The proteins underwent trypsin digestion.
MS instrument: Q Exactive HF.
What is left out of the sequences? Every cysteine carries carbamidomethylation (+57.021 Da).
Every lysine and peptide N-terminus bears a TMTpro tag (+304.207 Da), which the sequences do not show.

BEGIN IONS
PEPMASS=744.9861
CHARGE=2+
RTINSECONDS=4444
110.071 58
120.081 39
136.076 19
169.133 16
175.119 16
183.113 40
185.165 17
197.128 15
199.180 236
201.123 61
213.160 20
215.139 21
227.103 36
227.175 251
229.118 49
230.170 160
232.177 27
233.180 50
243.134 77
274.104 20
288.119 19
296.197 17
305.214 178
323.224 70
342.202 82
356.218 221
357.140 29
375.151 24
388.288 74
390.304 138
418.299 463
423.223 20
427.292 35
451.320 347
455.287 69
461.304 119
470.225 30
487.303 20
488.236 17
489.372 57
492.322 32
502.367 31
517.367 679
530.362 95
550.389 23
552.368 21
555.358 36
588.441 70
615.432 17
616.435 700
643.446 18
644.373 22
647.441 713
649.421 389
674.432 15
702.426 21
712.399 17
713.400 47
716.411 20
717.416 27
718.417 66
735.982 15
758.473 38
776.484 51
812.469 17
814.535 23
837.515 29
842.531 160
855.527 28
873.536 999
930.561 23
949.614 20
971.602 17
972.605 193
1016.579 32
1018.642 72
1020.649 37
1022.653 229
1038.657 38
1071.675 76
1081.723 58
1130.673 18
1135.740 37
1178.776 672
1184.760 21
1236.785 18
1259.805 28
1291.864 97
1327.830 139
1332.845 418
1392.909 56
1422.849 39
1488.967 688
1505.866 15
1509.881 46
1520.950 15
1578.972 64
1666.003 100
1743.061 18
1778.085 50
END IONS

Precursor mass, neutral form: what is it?
(m/z − 1.00728) × 2 = 1487.958 Da.

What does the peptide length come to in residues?
Peptide length = 8 residues.

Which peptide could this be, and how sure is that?
LVVPEPVK - very high, 99%

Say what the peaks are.
873.536 = y5; 647.441 = y3; 616.435 = b3; 1488.967 = precursor; 517.367 = b2; 418.299 = b1; 451.320 = y1; 972.605 = y6; 305.214 = tag ion; 842.531 = b5; 390.304 = a1; 1071.675 = y7; 588.441 = a3; 489.372 = a2; 776.484 = y4; 758.473 = y4-H2O; 1038.657 = b7; 1020.649 = b7-H2O; 227.103 = internal-PE; 855.527 = y5-H2O; 814.535 = a5; 550.389 = y2; 423.223 = internal-VPEP; 296.197 = internal-VVP; 169.133 = internal-VP-CO; 197.128 = internal-VP; 735.982 = precursor-H2O++

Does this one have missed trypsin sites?
Count: 0.

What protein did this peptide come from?
N-terminal EF-hand calcium-binding protein 2 (Necab2, F1LQY6), residues 230 to 237.

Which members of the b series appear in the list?
b1, b2, b3, b5 and b7.